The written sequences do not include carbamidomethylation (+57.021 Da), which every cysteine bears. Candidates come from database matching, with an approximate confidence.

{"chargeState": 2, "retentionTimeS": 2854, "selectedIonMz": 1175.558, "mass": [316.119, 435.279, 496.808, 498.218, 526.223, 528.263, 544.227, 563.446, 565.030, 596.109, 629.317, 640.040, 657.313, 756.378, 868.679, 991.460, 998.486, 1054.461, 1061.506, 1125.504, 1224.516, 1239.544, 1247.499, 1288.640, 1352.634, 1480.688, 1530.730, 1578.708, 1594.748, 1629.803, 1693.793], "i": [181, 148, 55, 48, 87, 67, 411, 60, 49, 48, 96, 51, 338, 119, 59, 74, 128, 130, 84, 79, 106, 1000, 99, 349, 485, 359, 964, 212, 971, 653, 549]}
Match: DIAEDIVNQINANNM(ox)EDIFR
Match confidence: confident, 99%
Also possible: none close
PTMs: oxidation on M15
Formula: C98H156N28O37S
Backbone bonds with an ion: 10 of 19
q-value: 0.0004
Observed mass: 2349.101 Da
Fragment annotation:
mz,ion
435.279,y3
1054.461,y8
1125.504,y9
1239.544,y10
1352.634,y11
1480.688,y12
1594.748,y13
1693.793,y14
1061.506,y18²⁺
544.227,b5
657.313,b6
756.378,b7
998.486,b9
1288.640,y11-CH4SO
1530.730,y13-CH4SO
1629.803,y14-CH4SO
526.223,b5-H2O
629.317,a6

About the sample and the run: Species of origin: Arabidopsis thaliana. Sample conditions: strain: Col-0; time: 2.5 weeks growth; medium: soil, 16 hour photoperiod. Proteins were cut into peptides with trypsin. The instrument in this experiment was Q Exactive.